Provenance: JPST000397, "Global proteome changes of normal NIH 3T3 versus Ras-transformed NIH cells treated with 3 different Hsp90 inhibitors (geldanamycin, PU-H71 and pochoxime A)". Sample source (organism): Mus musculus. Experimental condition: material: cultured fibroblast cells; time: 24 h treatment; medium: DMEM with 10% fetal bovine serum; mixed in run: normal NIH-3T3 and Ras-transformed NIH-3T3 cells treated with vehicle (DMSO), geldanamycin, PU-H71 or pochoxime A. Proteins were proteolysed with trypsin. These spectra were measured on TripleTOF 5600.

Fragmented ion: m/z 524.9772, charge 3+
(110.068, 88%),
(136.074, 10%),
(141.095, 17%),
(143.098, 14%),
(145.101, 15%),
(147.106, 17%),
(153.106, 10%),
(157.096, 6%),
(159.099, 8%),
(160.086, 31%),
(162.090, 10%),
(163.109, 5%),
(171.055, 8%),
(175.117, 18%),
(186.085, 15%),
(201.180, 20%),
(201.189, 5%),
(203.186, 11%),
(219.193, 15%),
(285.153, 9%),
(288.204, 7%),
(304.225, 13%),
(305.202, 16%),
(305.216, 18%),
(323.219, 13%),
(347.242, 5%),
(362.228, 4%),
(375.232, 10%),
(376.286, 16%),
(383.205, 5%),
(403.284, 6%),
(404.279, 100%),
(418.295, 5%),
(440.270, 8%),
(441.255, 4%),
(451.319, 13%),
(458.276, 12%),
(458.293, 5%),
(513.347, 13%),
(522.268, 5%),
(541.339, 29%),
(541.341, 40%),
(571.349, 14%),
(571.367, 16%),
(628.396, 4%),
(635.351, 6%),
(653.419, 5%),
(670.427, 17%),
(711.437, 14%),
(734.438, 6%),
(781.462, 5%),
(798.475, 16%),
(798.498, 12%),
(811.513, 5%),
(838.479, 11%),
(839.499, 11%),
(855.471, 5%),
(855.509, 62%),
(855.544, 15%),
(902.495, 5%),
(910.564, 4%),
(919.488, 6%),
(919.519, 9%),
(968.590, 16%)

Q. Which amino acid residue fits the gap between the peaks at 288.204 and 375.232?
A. A difference of 87.028 is observed; it matches serine (S), residue mass 87.032.

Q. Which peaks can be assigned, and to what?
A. y1 at 175.117, y2 at 288.204, y3 at 375.232, y4 at 522.268, y5 at 635.351, y8 at 919.488, b1 at 404.279, b2 at 541.341, b4 at 711.437, b5 at 839.499, y5-CH4SO at 571.349, y7-CH4SO at 798.475, y9-CH4SO at 968.590, a1 at 376.286, a2 at 513.347, GQV internal at 285.153, immonium H at 110.068

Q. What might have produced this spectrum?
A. (+304.21)-VHIGQVIM(+15.99)SIR
Confidence: 0.99

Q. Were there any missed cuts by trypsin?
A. Zero.

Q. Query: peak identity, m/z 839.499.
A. m/z 839.499: b5, the first 5 residues (VHIGQ), charge 1+.

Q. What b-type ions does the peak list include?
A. b1, b2, b4 and b5.

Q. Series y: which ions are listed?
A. y1, y2, y3, y4, y5 and y8.